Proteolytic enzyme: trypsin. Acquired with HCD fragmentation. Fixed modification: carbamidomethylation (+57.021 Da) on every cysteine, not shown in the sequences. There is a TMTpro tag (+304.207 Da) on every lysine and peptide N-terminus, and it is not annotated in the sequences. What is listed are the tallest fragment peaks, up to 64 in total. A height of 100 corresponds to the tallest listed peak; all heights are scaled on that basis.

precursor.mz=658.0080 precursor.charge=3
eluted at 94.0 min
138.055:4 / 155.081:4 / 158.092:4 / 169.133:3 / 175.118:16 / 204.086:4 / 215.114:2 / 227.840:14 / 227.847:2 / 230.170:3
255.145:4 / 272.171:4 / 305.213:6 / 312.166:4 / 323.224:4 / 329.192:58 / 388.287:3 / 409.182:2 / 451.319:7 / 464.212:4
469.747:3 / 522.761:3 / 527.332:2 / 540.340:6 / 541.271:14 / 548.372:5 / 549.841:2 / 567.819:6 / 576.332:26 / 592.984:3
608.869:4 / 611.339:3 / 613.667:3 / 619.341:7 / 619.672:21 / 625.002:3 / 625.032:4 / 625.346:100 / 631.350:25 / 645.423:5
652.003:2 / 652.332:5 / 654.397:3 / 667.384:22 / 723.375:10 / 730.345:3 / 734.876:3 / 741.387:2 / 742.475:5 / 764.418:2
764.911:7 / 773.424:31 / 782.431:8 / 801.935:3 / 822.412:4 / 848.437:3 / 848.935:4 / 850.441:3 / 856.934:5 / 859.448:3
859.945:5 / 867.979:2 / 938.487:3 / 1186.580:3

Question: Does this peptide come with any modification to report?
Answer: Yes, specifically phosphorylation on S10.

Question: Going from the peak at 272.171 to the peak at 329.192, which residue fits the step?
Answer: The gap comes to 57.021. The residue that fits is glycine (G), residue mass 57.021.

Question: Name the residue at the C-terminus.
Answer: Arginine (R).

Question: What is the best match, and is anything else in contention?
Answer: ARRPPGPDLS[+79.9663]PDGPR (very strong)

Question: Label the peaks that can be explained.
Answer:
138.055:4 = ? / 155.081:4 = internal-PG / 158.092:4 = y1-NH3 / 169.133:3 = ? / 175.118:16 = y1 / 204.086:4 = ? / 215.114:2 = ? / 227.840:14 = ? / 227.847:2 = ? / 230.170:3 = ?
255.145:4 = y2-NH3 / 272.171:4 = y2 / 305.213:6 = intact tag / 312.166:4 = y3-NH3 / 323.224:4 = ? / 329.192:58 = y3 / 388.287:3 = ? / 409.182:2 = ? / 451.319:7 = ? / 464.212:4 = internal-PPGPD
469.747:3 = ? / 522.761:3 = ? / 527.332:2 = ? / 540.340:6 = ? / 541.271:14 = y5 / 548.372:5 = ? / 549.841:2 = ? / 567.819:6 = b8-NH3++ / 576.332:26 = b8++ / 592.984:3 = ?
608.869:4 = ? / 611.339:3 = ? / 613.667:3 = ? / 619.341:7 = ? / 619.672:21 = ? / 625.002:3 = ? / 625.032:4 = ? / 625.346:100 = precursor-H3PO4+++ / 631.350:25 = ? / 645.423:5 = ?
652.003:2 = precursor-H2O+++ / 652.332:5 = precursor-NH3+++ / 654.397:3 = ? / 667.384:22 = b10-H3PO4++ / 723.375:10 = y7-H3PO4 / 730.345:3 = ? / 734.876:3 = ? / 741.387:2 = ? / 742.475:5 = ? / 764.418:2 = ?
764.911:7 = ? / 773.424:31 = b12-H3PO4++ / 782.431:8 = ? / 801.935:3 = b13-H3PO4++ / 822.412:4 = b12++ / 848.437:3 = ? / 848.935:4 = ? / 850.441:3 = ? / 856.934:5 = ? / 859.448:3 = ?
859.945:5 = ? / 867.979:2 = ? / 938.487:3 = ? / 1186.580:3 = y12-H3PO4

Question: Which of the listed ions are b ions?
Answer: b8 and b12.

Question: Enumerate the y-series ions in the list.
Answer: y1, y2, y3 and y5.

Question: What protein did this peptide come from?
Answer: Fibroblast growth factor receptor 4 (FGFR4, P22455), residues 564 to 578.

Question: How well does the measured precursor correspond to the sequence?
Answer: The error is +0.5 ppm relative to the theoretical m/z of 658.0077.